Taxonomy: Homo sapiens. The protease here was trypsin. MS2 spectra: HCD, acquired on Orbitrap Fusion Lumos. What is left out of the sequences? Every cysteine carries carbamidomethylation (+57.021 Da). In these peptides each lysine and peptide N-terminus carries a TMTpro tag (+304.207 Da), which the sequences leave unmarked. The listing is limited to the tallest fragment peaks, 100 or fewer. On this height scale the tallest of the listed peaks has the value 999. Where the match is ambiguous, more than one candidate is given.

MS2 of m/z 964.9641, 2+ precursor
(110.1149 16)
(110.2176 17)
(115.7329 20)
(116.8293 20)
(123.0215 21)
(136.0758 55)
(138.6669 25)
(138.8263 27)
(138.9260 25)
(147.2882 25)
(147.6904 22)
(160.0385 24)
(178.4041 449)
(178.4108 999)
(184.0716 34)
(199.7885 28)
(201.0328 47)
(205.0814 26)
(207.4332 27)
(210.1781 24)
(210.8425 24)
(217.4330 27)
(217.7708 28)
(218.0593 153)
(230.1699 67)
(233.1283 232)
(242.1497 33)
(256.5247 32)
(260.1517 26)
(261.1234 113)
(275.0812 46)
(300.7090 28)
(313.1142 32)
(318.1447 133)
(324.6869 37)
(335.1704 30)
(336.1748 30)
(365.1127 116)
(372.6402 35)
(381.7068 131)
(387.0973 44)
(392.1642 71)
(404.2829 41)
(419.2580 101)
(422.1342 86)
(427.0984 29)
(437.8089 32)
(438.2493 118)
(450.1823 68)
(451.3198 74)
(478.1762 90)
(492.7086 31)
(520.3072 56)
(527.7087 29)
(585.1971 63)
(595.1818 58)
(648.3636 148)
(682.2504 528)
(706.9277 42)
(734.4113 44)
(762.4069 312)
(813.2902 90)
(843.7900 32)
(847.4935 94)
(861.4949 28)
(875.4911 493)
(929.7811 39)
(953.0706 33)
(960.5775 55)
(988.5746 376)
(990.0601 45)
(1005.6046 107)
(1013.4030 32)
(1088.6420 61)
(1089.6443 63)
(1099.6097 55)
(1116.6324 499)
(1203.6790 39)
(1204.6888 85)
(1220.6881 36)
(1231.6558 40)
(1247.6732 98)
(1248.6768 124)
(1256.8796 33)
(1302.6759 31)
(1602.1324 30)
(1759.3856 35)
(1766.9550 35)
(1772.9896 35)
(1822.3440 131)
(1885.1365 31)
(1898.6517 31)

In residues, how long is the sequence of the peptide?
Peptide length = 14 residues.

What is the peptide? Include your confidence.
NTQNLLQMPYGCGE
Estimated confidence: secure

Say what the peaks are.
136.0758 → Imm-Y
205.0814 → y(2)
275.0812 → internal-GCG
318.1447 → internal-PYG
365.1127 → y(3)
392.1642 → internal-MPY
419.2580 → b(1)
422.1342 → y(4)
478.1762 → internal-PYGC
520.3072 → b(2)
585.1971 → y(5)
648.3636 → b(3)
682.2504 → y(6)
734.4113 → a(4)
762.4069 → b(4)
813.2902 → y(7)
847.4935 → a(5)
875.4911 → b(5)
960.5775 → a(6)
988.5746 → b(6)
1088.6420 → a(7)
1089.6443 → a(7) isotope
1099.6097 → b(7)-NH3
1116.6324 → b(7)
1247.6732 → b(8)
1248.6768 → b(8) isotope

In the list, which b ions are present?
b1, b2, b3, b4, b5, b6, b7 and b8.